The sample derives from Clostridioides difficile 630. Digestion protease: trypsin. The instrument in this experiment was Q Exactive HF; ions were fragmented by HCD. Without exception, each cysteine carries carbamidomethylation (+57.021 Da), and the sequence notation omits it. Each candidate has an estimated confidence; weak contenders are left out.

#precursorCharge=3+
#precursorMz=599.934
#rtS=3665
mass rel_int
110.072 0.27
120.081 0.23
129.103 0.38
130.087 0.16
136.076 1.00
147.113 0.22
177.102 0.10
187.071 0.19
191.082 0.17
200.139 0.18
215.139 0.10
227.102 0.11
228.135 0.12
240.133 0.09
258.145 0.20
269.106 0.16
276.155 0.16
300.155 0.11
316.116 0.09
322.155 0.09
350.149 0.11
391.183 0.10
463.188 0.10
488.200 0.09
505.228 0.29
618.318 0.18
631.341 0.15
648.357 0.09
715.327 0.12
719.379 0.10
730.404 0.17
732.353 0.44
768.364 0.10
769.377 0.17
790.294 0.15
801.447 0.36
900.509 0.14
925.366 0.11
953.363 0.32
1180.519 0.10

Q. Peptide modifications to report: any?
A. Yes; deamidation on N5.

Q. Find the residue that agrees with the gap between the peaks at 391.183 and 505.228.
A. Subtraction gives 114.045, which matches the residue mass of asparagine (N) (114.043).

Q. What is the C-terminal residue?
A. Lysine, K.

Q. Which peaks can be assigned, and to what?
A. immonium H at 110.072; y1-H2O at 129.103; y1-NH3 at 130.087; immonium Y at 136.076; y1 at 147.113; int. IN-CO at 200.139; int. IN at 228.135; y2-H2O at 258.145; int. MH at 269.106; y2 at 276.155; a2 at 322.155; b2 at 350.149; y3 at 391.183; b3-H2O at 463.188; y4-NH3 at 488.200; y4 at 505.228; y5 at 618.318; y6-NH3 at 715.327; y6 at 732.353; b6 at 790.294; a7 at 925.366; b7 at 953.363

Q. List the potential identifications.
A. {"YWMHN(deam)GYININDEK": "highly likely, 95%"}

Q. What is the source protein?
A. Cysteine--tRNA ligase (cysS, Q18CD5), residues 251 to 264.

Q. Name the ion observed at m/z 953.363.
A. m/z 953.363 corresponds to b7, i.e. the first 7 residues (YWMHNGY), charge 1+.

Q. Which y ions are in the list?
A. y1, y2, y3, y4, y5 and y6.